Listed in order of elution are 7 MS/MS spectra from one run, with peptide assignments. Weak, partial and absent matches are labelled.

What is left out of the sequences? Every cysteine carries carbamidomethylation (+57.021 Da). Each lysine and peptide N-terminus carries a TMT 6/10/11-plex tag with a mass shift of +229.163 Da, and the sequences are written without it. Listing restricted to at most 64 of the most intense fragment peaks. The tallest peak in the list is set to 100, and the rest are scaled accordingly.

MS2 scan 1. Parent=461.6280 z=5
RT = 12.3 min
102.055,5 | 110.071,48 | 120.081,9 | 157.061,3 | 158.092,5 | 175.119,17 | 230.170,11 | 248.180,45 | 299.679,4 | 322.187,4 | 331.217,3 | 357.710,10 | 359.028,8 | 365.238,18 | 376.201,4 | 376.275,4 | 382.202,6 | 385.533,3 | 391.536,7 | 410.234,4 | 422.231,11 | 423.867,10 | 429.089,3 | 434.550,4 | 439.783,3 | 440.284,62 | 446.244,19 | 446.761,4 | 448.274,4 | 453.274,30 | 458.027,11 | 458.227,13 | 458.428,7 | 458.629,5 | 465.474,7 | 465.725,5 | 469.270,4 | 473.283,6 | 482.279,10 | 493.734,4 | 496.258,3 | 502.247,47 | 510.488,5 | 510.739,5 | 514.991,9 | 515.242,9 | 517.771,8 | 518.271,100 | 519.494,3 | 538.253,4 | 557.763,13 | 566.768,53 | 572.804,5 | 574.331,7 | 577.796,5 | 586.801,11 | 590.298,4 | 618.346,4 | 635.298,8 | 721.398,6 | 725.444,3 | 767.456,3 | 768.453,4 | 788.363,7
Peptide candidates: no reliable match
Observed mass: 2303.104 Da

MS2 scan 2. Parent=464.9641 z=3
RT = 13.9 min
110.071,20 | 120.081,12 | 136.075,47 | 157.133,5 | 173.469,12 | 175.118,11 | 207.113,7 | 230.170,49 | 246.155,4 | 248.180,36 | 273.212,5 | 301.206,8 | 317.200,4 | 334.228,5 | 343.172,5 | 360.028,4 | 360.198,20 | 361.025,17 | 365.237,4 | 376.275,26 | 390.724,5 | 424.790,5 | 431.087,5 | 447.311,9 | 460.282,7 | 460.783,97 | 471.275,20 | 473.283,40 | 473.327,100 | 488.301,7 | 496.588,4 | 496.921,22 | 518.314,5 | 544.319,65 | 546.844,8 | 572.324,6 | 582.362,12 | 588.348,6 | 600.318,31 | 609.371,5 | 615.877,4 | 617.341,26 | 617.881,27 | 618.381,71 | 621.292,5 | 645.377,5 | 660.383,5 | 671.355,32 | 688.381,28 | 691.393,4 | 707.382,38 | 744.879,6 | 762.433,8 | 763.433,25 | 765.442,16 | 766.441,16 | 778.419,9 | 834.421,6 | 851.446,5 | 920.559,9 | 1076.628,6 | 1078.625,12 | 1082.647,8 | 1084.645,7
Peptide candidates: unidentified
Observed mass: 1391.870 Da

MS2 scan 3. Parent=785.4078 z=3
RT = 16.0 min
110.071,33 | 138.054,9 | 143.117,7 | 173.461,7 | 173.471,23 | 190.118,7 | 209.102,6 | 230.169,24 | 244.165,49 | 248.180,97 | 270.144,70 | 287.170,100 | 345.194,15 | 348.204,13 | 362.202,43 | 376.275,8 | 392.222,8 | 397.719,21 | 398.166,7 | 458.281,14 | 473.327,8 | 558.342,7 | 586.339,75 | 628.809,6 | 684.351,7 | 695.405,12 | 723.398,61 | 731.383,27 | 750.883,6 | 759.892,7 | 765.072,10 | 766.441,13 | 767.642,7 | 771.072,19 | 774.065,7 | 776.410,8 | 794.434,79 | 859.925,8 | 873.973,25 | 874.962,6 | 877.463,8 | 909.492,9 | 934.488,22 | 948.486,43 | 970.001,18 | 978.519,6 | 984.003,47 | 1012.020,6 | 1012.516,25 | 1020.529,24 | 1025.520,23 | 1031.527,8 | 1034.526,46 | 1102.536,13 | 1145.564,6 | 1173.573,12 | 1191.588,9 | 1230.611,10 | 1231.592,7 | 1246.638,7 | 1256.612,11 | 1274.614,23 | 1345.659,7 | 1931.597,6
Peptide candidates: unknown
Observed mass: 2353.202 Da

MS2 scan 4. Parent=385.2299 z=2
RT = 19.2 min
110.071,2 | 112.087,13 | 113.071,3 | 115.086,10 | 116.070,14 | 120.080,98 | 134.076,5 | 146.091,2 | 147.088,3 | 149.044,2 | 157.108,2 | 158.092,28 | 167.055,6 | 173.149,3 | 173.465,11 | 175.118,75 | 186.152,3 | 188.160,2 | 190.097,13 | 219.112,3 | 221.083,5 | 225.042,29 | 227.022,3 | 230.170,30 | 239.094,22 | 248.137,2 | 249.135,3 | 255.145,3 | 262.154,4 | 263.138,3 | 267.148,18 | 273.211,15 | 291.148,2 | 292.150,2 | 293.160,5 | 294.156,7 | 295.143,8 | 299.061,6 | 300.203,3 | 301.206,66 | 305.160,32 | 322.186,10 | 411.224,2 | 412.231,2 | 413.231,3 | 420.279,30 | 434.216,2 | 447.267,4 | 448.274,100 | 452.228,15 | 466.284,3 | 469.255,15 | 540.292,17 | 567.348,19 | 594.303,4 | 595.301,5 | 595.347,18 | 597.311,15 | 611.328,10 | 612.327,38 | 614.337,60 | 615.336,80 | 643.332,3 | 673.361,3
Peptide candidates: none found
Observed mass: 768.445 Da

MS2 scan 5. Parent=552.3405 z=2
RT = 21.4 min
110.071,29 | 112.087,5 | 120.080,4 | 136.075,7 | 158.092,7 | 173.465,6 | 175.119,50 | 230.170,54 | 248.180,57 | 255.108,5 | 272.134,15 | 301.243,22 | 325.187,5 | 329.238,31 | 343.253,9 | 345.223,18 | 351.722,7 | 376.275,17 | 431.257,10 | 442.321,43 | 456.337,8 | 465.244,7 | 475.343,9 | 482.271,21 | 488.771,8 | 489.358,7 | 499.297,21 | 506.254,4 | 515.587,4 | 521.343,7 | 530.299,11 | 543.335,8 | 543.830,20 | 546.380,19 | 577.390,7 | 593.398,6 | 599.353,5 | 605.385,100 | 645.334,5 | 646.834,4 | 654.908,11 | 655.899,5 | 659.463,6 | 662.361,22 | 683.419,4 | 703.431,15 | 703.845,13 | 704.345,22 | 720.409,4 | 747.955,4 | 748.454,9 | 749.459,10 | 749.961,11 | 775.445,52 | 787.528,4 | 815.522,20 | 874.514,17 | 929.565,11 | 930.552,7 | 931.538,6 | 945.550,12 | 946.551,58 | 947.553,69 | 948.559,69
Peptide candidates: unassigned
Observed mass: 1102.666 Da

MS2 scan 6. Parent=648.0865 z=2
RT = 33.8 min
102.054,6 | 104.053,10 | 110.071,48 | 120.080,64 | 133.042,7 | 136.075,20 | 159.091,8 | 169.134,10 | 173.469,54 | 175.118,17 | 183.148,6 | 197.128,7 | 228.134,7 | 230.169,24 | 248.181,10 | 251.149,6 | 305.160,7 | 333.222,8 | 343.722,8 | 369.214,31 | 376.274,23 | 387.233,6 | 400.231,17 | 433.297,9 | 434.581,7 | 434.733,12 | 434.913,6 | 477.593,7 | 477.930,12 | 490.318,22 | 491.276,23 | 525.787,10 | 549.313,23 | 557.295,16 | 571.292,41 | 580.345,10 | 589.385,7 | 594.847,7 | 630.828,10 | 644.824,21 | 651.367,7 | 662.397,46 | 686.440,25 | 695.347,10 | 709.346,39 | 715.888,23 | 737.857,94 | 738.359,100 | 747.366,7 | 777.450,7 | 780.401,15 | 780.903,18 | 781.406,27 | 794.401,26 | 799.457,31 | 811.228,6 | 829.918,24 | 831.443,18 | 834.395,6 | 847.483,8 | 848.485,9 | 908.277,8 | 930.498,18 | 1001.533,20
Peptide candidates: no reliable match
Observed mass: 1294.158 Da

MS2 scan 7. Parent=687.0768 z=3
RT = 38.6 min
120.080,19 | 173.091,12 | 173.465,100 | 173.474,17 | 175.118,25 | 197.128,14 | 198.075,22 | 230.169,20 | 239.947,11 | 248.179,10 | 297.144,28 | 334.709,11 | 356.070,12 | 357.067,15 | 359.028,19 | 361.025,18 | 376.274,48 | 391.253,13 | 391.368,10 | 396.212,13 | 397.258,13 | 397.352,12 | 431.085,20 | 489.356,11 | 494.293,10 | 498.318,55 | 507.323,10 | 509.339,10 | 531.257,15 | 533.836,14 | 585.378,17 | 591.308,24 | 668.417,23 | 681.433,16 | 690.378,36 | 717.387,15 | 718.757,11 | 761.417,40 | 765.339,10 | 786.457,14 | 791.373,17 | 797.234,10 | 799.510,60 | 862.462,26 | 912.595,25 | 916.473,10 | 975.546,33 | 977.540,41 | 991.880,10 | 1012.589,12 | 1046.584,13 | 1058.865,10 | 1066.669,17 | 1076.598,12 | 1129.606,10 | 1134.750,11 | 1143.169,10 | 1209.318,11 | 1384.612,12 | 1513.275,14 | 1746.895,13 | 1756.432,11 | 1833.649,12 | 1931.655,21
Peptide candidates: {"ELLTLLTALTAVSTLDR": "99%"}
Mass error: -2.6 ppm
Bond coverage: 10 of 16
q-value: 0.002
Observed mass: 2058.209 Da
Order taken from the database: E1-L3, T4-L5, S13-D16
Fragment matches: 175.118 y1 | 230.169 intact tag | 585.378 b3 | 591.308 y5 | 668.417 b4-H2O | 690.378 y6 | 761.417 y7 | 799.510 b5 | 862.462 y8 | 912.595 b6 | 975.546 y9 | 1046.584 y10 | 1066.669 b8-H2O

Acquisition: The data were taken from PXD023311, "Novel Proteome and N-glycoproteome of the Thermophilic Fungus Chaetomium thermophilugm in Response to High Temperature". The sample was obtained from Thermochaetoides thermophila. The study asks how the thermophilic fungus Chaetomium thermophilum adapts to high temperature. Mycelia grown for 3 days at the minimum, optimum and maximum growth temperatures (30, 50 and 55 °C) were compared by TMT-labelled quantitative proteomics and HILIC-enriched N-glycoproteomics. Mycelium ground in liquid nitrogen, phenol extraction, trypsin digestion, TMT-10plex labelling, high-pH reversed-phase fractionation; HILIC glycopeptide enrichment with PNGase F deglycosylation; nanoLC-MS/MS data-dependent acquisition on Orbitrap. Sample details: strain: CGMCC 3.17990; material: mycelium; medium: CCM medium; time: 3 days growth; temperature: 30, 50 and 55 °C mixed in one TMT set; fraction: 17. Proteins were proteolysed with trypsin. Instrument: Q Exactive Plus (fragmentation by HCD).